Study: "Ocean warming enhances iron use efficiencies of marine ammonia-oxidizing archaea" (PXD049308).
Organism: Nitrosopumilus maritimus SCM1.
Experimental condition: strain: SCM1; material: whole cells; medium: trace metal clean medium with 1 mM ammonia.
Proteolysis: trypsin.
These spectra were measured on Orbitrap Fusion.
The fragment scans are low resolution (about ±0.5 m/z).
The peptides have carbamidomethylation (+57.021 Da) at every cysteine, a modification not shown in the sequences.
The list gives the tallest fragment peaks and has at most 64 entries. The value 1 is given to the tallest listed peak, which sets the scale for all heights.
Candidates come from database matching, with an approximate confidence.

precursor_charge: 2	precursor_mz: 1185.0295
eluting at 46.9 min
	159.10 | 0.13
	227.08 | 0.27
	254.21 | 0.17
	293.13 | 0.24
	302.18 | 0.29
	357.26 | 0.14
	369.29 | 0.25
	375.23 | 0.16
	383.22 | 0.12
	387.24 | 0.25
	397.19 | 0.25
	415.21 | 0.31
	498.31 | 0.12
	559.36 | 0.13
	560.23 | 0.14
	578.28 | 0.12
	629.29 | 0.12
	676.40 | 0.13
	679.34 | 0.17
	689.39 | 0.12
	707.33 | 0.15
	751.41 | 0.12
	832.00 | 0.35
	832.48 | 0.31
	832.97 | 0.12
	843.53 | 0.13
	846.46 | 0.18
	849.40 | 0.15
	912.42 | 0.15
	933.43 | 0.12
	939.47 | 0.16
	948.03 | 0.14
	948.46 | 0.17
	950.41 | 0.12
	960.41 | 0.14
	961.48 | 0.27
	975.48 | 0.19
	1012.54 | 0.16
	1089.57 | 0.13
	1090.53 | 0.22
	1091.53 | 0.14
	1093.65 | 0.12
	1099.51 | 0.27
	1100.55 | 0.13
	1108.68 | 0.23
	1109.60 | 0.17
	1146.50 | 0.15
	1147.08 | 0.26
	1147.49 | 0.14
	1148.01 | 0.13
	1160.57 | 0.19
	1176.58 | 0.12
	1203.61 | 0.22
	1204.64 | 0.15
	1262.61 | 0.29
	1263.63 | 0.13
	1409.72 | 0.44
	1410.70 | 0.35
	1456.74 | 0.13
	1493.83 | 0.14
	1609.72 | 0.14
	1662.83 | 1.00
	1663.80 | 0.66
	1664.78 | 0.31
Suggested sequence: EDGIYEPGVFYCNTMFEGLK (prob. 90%)
Chemical formula: C107H153N23O34S2; Cleavages seen: 8 of 19; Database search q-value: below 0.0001; Observed mass: 2368.044 Da
Annotation:
	159.10 | 0.13 <?>
	227.08 | 0.27 <b2-H2O>
	254.21 | 0.17 <?>
	293.13 | 0.24 <?>
	302.18 | 0.29 <b3>
	357.26 | 0.14 <?>
	369.29 | 0.25 <?>
	375.23 | 0.16 <?>
	383.22 | 0.12 <?>
	387.24 | 0.25 <a4>
	397.19 | 0.25 <b4-H2O>
	415.21 | 0.31 <b4>
	498.31 | 0.12 <?>
	559.36 | 0.13 <?>
	560.23 | 0.14 <b5-H2O>
	578.28 | 0.12 <b5>
	629.29 | 0.12 <?>
	676.40 | 0.13 <?>
	679.34 | 0.17 <a6>
	689.39 | 0.12 <b6-H2O>
	707.33 | 0.15 <b6>
	751.41 | 0.12 <?>
	832.00 | 0.35 <y14 2+>
	832.48 | 0.31 <?>
	832.97 | 0.12 <?>
	843.53 | 0.13 <b8-H2O>
	846.46 | 0.18 <?>
	849.40 | 0.15 <?>
	912.42 | 0.15 <?>
	933.43 | 0.12 <?>
	939.47 | 0.16 <y8>
	948.03 | 0.14 <?>
	948.46 | 0.17 <?>
	950.41 | 0.12 <?>
	960.41 | 0.14 <b9>
	961.48 | 0.27 <?>
	975.48 | 0.19 <?>
	1012.54 | 0.16 <?>
	1089.57 | 0.13 <b10-H2O>
	1090.53 | 0.22 <?>
	1091.53 | 0.14 <?>
	1093.65 | 0.12 <?>
	1099.51 | 0.27 <y9>
	1100.55 | 0.13 <y9 13C>
	1108.68 | 0.23 <?>
	1109.60 | 0.17 <?>
	1146.50 | 0.15 <?>
	1147.08 | 0.26 <?>
	1147.49 | 0.14 <?>
	1148.01 | 0.13 <?>
	1160.57 | 0.19 <?>
	1176.58 | 0.12 <?>
	1203.61 | 0.22 <?>
	1204.64 | 0.15 <?>
	1262.61 | 0.29 <y10>
	1263.63 | 0.13 <y10 13C>
	1409.72 | 0.44 <y11>
	1410.70 | 0.35 <y11 13C>
	1456.74 | 0.13 <?>
	1493.83 | 0.14 <?>
	1609.72 | 0.14 <?>
	1662.83 | 1.00 <y14>
	1663.80 | 0.66 <y14 13C>
	1664.78 | 0.31 <?>